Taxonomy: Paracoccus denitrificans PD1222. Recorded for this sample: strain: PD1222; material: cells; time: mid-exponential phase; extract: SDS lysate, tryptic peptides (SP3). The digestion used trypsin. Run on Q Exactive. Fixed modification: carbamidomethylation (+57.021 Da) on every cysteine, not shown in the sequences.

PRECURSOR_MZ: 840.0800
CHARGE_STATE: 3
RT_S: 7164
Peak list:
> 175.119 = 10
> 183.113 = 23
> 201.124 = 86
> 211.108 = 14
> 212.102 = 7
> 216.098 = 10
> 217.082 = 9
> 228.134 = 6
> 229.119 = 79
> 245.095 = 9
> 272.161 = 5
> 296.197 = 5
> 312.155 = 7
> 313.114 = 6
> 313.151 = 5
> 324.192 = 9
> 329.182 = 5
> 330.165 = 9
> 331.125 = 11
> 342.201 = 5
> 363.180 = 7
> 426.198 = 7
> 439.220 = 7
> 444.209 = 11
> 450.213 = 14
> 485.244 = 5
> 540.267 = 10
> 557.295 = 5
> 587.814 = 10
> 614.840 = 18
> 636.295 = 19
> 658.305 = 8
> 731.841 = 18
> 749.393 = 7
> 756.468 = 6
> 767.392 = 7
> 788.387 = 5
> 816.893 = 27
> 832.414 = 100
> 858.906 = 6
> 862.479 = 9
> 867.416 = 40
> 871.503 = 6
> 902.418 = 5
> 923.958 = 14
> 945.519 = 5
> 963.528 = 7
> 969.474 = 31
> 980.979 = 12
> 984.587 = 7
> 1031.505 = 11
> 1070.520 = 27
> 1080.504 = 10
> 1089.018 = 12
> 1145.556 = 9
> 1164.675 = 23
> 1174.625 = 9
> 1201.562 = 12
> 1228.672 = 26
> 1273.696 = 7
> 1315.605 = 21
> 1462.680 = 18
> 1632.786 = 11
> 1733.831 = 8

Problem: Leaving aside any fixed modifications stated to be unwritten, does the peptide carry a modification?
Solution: None to report.

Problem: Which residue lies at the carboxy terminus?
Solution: R, that is, arginine.

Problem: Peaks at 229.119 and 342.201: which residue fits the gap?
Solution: The peaks are 113.082 apart, matching leucine or isoleucine (L/I) with residue mass 113.084.

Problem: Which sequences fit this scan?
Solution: {"EVIDTNLTGLFNMTHPVWSGMR": "99%"}

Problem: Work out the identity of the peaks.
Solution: 175.119 y1, 201.124 a2, 211.108 b2-H2O, 216.098 internal TN, 217.082 internal DT, 228.134 internal NL, 229.119 b2, 272.161 internal LTG, 312.155 internal IDT-H2O, 313.114 internal DTN-H2O, 324.192 b3-H2O, 329.182 internal TNL, 330.165 internal IDT, 331.125 internal DTN, 342.201 b3, 363.180 y3, 439.220 b4-H2O, 444.209 internal IDTN, 450.213 y4, 485.244 y8++, 540.267 b5-H2O, 636.295 y5, 658.305 y11++, 731.841 y12++, 767.392 b7-H2O, 788.387 y13++, 816.893 y14++, 832.414 y7, 858.906 y15-NH3++, 867.416 y15++, 923.958 y16++, 969.474 y8, 980.979 y17++, 1031.505 y18++, 1070.520 y9, 1080.504 y19-NH3++, 1089.018 y19++, 1145.556 y20++, 1201.562 y10, 1315.605 y11, 1462.680 y12, 1632.786 y14, 1733.831 y15
Probable second peptide in the scan: NGIHIVDLTQTVPM(ox)LDAALQVVR/3 at m/z 840.46, with 749.393 b7, 756.468 y7, 862.479 b8, 871.503 y8, 963.528 b9, 984.587 y9, 1228.672 y11